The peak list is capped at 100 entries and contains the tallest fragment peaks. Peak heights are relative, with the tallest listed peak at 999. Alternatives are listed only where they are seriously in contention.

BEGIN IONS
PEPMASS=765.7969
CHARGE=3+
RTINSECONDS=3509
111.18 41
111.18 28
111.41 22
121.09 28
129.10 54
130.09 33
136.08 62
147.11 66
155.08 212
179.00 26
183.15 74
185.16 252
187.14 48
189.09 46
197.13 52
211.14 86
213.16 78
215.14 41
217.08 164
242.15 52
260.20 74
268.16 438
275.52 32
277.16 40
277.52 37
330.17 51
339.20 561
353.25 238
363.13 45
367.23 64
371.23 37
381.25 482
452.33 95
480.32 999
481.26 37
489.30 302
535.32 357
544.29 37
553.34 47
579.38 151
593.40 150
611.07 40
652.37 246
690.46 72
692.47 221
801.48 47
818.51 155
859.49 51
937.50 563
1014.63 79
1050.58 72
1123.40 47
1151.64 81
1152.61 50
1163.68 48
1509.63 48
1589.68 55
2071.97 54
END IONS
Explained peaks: y1-H2O = 129.10; y1-NH3 = 130.09; immonium Y = 136.08; y1 = 147.11; int. PG = 155.08; int. LP-CO = 183.15; a2 = 185.16; int. IT-CO = 187.14; int. VP = 197.13; int. LP = 211.14; b2 = 213.16; int. IT = 215.14; int. LQ = 242.15; y2 = 260.20; int. LPG = 268.16; int. IY = 277.16; int. PLQ = 339.20; b4 = 367.23; y3-NH3 = 371.23; int. LPGL = 381.25; b5 = 480.32; y4 = 489.30; int. PLQIT = 553.34; b6 = 593.40; y5 = 652.37; b7 = 692.47; y8 = 937.50; y9 = 1050.58; y10 = 1151.64
Best candidate: VLPGLLVPLQITLGDIYTQLK as its M+1 isotope
Reliability: 0.90
PTMs: none; Source protein: Putative RNA polymerase II subunit B1 CTD phosphatase RPAP2 (RPAP2, Q8IXW5); Location: 513-533; Measured neutral mass: 2294.369 Da (M+1 peak)

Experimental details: Source organism: Homo sapiens. Protein digestion was performed with trypsin. Fragmentation was carried out by HCD.